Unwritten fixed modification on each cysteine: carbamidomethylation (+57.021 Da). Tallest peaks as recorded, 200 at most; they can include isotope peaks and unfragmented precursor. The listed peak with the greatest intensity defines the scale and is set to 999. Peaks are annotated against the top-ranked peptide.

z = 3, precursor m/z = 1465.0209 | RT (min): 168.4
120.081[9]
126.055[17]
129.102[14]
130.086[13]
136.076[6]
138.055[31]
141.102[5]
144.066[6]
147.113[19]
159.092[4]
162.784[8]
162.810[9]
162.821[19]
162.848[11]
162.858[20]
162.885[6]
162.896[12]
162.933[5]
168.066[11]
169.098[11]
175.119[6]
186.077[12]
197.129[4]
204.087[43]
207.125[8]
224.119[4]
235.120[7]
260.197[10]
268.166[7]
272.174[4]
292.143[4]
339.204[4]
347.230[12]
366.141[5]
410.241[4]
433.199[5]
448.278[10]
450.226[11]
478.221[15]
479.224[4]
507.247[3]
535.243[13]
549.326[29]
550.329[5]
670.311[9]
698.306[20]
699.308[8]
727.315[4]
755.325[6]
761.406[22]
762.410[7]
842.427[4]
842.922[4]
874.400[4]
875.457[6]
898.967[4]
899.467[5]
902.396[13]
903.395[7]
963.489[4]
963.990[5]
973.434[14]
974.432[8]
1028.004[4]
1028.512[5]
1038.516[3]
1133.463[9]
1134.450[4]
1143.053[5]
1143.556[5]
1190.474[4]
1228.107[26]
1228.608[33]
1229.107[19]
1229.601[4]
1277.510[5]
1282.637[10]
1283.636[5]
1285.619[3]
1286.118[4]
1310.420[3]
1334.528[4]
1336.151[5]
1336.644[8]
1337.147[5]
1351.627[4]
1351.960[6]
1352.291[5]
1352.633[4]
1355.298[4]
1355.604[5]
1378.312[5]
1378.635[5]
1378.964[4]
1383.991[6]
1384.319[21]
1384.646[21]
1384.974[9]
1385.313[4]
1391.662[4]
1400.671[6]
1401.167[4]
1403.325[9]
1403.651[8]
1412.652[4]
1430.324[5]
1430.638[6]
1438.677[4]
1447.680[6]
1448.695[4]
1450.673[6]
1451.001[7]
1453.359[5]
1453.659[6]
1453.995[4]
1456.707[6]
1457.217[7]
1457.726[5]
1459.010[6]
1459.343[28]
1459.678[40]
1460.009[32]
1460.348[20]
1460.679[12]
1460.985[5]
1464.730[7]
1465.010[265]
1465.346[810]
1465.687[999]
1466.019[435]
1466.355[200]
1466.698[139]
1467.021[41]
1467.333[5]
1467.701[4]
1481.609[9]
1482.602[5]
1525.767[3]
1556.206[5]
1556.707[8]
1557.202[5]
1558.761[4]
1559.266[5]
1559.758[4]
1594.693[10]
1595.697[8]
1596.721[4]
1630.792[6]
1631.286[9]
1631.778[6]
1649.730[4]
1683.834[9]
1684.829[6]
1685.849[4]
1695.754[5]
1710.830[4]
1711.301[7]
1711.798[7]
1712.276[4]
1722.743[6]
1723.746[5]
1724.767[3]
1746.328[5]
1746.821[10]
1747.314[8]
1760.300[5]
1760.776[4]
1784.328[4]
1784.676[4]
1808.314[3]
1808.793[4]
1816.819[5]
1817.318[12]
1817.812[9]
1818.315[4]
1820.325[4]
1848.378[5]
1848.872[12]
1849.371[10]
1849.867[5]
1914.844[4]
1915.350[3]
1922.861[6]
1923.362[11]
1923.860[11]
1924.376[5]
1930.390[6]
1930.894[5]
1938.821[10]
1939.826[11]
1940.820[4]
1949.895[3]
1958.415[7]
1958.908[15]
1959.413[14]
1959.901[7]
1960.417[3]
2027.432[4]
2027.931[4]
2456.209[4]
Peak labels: imm. F 120.081; y1-H2O+ 129.102; y1-NH3+ 130.086; imm. Y 136.076; y1+ 147.113; imm. W 159.092; internal PH-CO 207.125; internal PH 235.120; y2+ 260.197; internal GPH 292.143; y3+ 347.230; y4+ 448.278; a4+ 450.226; b4+ 478.221; b4+ iso1 479.224; a5+ 507.247; b5+ 535.243; y5+ 549.326; y5+ iso1 550.329; a6+ 670.311; b6+ 698.306; b6+ iso1 699.308; b7+ 755.325; y7+ 761.406; y7+ iso1 762.410; y15++ 842.427; y15++ iso1 842.922; a8+ 874.400; y8+ 875.457; y16++ 898.967; y16++ iso1 899.467; b8+ 902.396; b8+ iso1 903.395; y17++ 963.489; y17++ iso1 963.990; b9+ 973.434; b9+ iso1 974.432; y18++ 1028.004; y18++ iso1 1028.512; y9+ 1038.516; b10+ 1133.463; y20++ 1143.053; y20++ iso1 1143.556; b11+ 1190.474; y22++ 1228.107; y22++ iso1 1228.608; y22++ iso2 1229.107; y22++ iso3 1229.601; b12+ 1277.510; y11+ 1282.637; y11+ iso1 1283.636; y23++ 1285.619; y23++ iso1 1286.118; b13+ 1334.528; y24++ 1336.151; y24++ iso1 1336.644; y24++ iso2 1337.147; y37+++ 1351.627; y37+++ iso1 1351.960; y37+++ iso2 1352.291; y37+++ iso3 1352.633; b25++ 1355.604; y25-NH3++ 1391.662; y26++ 1456.707; y26++ iso1 1457.217; y26++ iso2 1457.726; p-H2O+++ 1459.010; p-NH3+++ 1459.343; p-NH3+++ iso1 1459.678; p-NH3+++ iso2 1460.009; p-NH3+++ iso3 1460.348; p+++ 1465.010; p+++ iso1 1465.346; p+++ iso2 1465.687; p+++ iso3 1466.019; b14+ 1481.609; b14+ iso1 1482.602; y13+ 1525.767; b29++ 1556.206; b29++ iso1 1556.707; b29++ iso2 1557.202; y28++ 1558.761; y28++ iso1 1559.266; y28++ iso2 1559.758; b15+ 1594.693; b15+ iso1 1595.697; y30++ 1630.792; y30++ iso1 1631.286; y30++ iso2 1631.778; y15+ 1683.834; y15+ iso1 1684.829; b16+ 1722.743; b16+ iso1 1723.746; y32++ 1746.328; y32++ iso1 1746.821; y32++ iso2 1747.314; b33-NH3++ 1808.314; b33++ 1816.819; b33++ iso1 1817.318; b33++ iso2 1817.812; b33++ iso3 1818.315; y34++ 1848.378; y34++ iso1 1848.872; y34++ iso2 1849.371; y34++ iso3 1849.867; b35++ 1922.861; b35++ iso1 1923.362; b35++ iso2 1923.860; b35++ iso3 1924.376; b18+ 1938.821; b18+ iso1 1939.826; b18+ iso2 1940.820; y36-NH3++ 1949.895; y36++ 1958.415; y36++ iso1 1958.908; y36++ iso2 1959.413; y36++ iso3 1959.901
Leading candidate: WGPHGYGFACGSGFLQTDGLTEEEISASRPFYNPDTTSIK - 98%
Formula: C196H282N50O64S
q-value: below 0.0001
Protein: Muscle LIM protein (692826, Q2F677)
Observed mass: 4392.041 Da
Stretches of unproven order: W1-P3, G19-L20, T21-E22, S26-A27, S28-R29, P30-F31, P34-D35

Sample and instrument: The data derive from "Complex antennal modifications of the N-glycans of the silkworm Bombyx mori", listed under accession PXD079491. The sample derives from Bombyx mori. The sample: extract: HILIC glycopeptide enrichment, trypsin in-solution digest. Enzyme: trypsin. The mass spectrometer used was Q Exactive HF, with HCD as the fragmentation method.